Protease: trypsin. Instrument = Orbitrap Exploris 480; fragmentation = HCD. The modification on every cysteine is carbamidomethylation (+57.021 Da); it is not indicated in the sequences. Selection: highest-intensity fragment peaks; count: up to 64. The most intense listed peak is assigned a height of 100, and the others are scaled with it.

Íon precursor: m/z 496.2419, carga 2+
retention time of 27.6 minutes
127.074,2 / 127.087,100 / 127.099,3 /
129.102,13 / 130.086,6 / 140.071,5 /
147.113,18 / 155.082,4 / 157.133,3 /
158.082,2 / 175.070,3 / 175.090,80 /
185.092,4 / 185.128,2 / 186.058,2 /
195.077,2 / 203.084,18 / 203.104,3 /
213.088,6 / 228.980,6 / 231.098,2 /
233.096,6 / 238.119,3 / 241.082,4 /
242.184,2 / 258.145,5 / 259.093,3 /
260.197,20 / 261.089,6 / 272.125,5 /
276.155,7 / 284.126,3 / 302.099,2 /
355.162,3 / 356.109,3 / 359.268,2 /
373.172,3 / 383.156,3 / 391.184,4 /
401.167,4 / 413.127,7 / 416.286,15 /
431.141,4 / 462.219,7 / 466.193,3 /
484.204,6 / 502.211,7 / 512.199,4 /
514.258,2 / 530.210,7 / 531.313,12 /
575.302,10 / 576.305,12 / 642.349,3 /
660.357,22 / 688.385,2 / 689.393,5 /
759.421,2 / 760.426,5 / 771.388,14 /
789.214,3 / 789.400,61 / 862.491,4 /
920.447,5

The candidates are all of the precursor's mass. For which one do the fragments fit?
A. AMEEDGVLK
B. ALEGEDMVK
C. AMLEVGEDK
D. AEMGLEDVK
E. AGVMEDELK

AMEEDGVLK, listed as A. Counting the matched b and y ions gives 9 for A, 3 for B, 5 for C, 3 for D and 3 for E.

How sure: 0.99
Peak annotations: y1-H2O at 129.102; y1-NH3 at 130.086; y1 at 147.113; a2 at 175.090; b2 at 203.084; int. ME-CO at 233.096; int. EE-H2O at 241.082; y2-H2O at 242.184; int. EE at 259.093; y2 at 260.197; int. ME at 261.089; int. DGV at 272.125; int. EDG at 302.099; y3 at 359.268; int. EDGV at 401.167; y4 at 416.286; int. EEDG at 431.141; y5 at 531.313; y6-H2O at 642.349; y6 at 660.357; y7-H2O at 771.388; y7 at 789.400; y8 at 920.447
Another precursor seems to contribute: ETALLADEK (2+, m/z 495.26): b2 at 231.098; y2 at 276.155; y3 at 391.184; y4 at 462.219; y5 at 575.302; y6 at 688.385; y7 at 759.421